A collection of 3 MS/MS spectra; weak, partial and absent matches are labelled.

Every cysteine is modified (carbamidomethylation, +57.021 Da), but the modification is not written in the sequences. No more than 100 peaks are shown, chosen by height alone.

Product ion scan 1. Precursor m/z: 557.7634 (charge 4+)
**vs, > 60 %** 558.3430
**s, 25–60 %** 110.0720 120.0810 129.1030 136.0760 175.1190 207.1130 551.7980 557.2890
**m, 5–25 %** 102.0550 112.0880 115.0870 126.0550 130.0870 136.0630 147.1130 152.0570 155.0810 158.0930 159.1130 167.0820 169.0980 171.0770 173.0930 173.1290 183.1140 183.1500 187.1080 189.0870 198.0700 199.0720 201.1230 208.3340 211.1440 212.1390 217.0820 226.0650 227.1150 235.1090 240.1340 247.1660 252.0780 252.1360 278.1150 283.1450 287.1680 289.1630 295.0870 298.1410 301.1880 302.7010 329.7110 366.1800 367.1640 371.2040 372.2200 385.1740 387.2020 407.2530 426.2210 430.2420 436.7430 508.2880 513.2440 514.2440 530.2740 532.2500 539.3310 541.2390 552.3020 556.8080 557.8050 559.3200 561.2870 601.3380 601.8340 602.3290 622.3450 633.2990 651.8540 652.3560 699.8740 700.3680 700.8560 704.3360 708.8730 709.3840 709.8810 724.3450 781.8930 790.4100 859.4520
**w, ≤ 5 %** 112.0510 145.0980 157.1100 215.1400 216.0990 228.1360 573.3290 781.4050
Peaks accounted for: immonium F = 120.08, immonium Y = 136.08, y1+ = 175.12, immonium H = 110.07, y11-H3PO4++ = 551.80, y4+ = 426.22, y12-H3PO4++ = 601.34, y6+ = 622.35, y14-H3PO4++ = 708.87, y13-H3PO4++ = 651.85, a1+ = 102.06, b2-H2O+ = 199.07, y11-H3PO4++ M+1 = 552.30, y12-H3PO4++ M+1 = 601.83, y13-H3PO4++ M+1 = 652.36, immonium R-NH3 = 112.09, y10-H3PO4++ = 508.29, b3-H2O+ = 298.14, y15-H3PO4++ = 790.41, b4-H2O+ = 385.17, a2+ = 189.09, y1-NH3+ = 158.09, b2+ = 217.08, y9-H3PO4+ = 859.45, y1-H2O+ = 157.11
Peptide: ESVSFYNTVSRPAS[+79.9663]PVGGHR with an M+1 precursor - fair; alternatively ESVSFYNTVS[+79.9663]RPASPVGGHR with an M+1 precursor - speculative
The fragments leave the site open.
Observed mass: 2227.024 Da (M+1 peak)

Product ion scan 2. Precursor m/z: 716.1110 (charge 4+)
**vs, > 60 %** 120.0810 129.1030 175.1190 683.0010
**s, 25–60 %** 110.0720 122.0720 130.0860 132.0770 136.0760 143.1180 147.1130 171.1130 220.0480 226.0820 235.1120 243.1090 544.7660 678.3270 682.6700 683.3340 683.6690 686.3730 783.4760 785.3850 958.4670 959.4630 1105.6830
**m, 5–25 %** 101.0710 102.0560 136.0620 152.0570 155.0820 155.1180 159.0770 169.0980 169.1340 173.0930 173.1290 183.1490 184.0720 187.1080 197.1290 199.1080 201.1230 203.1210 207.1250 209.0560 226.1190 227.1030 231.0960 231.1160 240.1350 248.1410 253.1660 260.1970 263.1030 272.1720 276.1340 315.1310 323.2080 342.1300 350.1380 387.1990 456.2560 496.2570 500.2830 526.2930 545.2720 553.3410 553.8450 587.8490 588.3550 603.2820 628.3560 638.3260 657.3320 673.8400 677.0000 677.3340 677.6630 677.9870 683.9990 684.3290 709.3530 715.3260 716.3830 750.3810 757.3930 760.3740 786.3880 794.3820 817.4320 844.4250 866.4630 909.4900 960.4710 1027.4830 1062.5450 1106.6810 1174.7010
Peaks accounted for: y1+ = 175.12, b17-H2O++ = 785.39, b2-NH3+ = 226.08, y7+ = 783.48, b2+ = 243.11, y10+ = 1105.68, immonium Q = 101.07, immonium E = 102.06, y10+ M+1 = 1106.68, y10++ = 553.34, y10++ M+1 = 553.85, y11-H3PO4++ M+1 = 588.36, y11-H3PO4++ = 587.85, y11-H3PO4+ = 1174.70, b17++ = 794.38
Peptide: NQSGISSSATEGPVGSKS[+79.9663]PPKPLTPSIR with an M+2 precursor - tentative
Observed mass: 2860.415 Da (M+2 peak)

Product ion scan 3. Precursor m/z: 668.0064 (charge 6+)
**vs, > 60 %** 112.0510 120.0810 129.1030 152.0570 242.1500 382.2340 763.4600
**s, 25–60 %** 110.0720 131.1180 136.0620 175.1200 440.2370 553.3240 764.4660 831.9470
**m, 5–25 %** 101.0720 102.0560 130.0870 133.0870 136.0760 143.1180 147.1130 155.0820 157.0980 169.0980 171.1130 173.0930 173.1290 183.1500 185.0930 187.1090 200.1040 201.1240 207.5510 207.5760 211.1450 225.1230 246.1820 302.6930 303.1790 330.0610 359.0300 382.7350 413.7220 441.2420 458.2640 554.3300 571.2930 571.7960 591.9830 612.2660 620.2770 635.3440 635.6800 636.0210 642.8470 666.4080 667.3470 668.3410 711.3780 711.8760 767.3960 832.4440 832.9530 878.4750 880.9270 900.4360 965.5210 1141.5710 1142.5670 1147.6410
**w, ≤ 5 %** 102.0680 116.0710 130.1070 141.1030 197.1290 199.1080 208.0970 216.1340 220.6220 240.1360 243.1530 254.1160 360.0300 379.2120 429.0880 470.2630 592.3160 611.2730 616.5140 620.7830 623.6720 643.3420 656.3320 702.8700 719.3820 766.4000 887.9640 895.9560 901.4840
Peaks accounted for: none
Peptide: no peptide assigned
Observed mass: 4001.995 Da

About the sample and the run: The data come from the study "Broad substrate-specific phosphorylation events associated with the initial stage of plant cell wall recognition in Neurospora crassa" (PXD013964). organism=Neurospora crassa. Proteolysis was carried out with trypsin. The peptides were measured on Q Exactive.